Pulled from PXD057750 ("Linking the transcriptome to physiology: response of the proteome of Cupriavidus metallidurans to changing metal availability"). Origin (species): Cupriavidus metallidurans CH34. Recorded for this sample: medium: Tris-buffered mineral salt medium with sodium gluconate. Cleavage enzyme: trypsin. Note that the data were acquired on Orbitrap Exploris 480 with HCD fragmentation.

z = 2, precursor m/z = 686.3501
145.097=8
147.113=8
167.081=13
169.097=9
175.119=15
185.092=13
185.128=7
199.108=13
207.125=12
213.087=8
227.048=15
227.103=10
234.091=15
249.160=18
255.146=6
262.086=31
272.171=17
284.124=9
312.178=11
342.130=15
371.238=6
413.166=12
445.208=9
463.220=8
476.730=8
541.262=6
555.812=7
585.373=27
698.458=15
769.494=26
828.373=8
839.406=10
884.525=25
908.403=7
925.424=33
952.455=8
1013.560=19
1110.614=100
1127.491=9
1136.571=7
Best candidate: TC[Carbamidomethyl]PEDAITLVPR (99%)
Monoisotopic mass: 1370.6864 Da; Species: Cupriavidus metallidurans; Residues whose order the peaks leave open: T1-C2, T8-L9
Labelled peaks: y(1) 175.12, int(AI) 185.13, int(PE-CO) 199.11, int(PE) 227.10, a(2) 234.09, y(2)-NH3 255.15, b(2) 262.09, y(2) 272.17, int(PED) 342.13, y(3) 371.24, int(PEDA) 413.17, y(10)(2+) 555.81, y(5) 585.37, y(6) 698.46, y(7) 769.49, y(8) 884.53, y(9) 1013.56, y(10) 1110.61